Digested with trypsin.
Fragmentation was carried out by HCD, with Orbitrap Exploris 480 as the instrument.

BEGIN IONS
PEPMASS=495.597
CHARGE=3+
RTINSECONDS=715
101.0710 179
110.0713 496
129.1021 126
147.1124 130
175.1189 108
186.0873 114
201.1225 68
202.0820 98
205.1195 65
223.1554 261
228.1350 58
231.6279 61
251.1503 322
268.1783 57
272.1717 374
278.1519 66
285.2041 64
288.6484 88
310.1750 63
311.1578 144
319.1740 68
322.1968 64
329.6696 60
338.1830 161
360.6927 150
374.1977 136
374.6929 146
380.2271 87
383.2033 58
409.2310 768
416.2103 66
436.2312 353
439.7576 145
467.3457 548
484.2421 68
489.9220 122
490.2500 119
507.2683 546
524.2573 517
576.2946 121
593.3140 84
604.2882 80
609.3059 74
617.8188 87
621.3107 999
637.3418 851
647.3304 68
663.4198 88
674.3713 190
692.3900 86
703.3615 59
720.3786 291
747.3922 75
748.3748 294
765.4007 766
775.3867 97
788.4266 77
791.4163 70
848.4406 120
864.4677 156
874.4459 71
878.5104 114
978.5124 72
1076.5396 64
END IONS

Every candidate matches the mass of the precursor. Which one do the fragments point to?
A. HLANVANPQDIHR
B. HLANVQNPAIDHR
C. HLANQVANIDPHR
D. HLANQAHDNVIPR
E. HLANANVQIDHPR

HLANANVQIDHPR, candidate E. Matched b and y ions per candidate: 9 for A, 6 for B, 12 for C, 6 for D and 21 for E.

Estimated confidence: 99%
Peak assignments:
- 101.0710: imm Q
- 110.0713: imm H
- 175.1189: y1
- 186.0873: int. AN
- 205.1195: y3^2+
- 223.1554: a2
- 228.1350: int. VQ
- 251.1503: b2
- 272.1717: y2
- 311.1578: b6^2+
- 319.1740: y5^2+
- 360.6927: b7^2+
- 374.1977: y6-18^2+
- 374.6929: y6-17^2+
- 383.2033: y6^2+
- 409.2310: y3
- 416.2103: b8-17^2+
- 436.2312: b4
- 489.9220: precursor-17^3+
- 507.2683: b5
- 524.2573: y4
- 593.3140: a6
- 604.2882: b6-17
- 609.3059: y11-17^2+
- 617.8188: y11^2+
- 621.3107: b6
- 637.3418: y5
- 720.3786: b7
- 747.3922: y6-18
- 748.3748: y6-17
- 765.4007: y6
- 848.4406: b8
- 864.4677: y7
- 978.5124: y8
- 1076.5396: b10